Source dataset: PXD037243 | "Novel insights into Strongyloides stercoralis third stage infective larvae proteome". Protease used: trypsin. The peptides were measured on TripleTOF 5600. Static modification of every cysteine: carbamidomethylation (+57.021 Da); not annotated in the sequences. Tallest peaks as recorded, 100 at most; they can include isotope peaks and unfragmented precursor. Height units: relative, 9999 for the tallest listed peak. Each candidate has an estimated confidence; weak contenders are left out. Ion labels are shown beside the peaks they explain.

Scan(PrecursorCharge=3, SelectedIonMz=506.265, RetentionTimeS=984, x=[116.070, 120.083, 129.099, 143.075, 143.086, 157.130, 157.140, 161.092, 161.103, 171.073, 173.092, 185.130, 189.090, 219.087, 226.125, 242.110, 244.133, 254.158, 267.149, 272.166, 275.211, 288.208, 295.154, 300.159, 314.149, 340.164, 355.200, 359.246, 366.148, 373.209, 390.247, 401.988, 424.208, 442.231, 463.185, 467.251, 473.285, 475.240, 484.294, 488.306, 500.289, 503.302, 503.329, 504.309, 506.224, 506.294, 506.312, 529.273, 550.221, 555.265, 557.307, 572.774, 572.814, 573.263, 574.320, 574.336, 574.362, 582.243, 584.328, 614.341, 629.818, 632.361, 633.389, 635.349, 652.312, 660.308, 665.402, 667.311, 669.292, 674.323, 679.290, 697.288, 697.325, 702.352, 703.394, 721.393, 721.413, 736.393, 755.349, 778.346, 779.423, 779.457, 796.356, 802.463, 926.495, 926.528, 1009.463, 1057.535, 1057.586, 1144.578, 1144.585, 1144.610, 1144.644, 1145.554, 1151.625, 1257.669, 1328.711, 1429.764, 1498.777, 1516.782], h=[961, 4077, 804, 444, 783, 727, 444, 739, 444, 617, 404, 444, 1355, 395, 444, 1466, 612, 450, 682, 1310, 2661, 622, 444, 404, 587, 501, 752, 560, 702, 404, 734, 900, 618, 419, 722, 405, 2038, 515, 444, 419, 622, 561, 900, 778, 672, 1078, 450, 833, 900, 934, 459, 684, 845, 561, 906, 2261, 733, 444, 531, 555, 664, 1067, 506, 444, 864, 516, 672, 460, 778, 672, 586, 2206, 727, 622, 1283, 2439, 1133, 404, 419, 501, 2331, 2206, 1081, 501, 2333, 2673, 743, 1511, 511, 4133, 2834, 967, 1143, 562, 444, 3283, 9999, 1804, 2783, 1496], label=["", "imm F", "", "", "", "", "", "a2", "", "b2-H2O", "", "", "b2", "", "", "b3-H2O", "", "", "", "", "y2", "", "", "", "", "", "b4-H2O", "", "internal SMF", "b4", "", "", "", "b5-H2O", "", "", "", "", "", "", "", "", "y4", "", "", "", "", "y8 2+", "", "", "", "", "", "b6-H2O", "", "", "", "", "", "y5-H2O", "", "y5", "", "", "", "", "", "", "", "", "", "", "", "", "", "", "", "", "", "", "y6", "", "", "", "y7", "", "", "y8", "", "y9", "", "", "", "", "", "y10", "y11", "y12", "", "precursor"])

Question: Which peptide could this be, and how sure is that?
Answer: STAISMFFELDKK (0.99)

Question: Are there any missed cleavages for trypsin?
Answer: The number of missed sites is 1: after K12.

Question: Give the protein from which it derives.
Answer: Tr-type G domain-containing protein (A0A0K0EMH4), residues 72 to 84.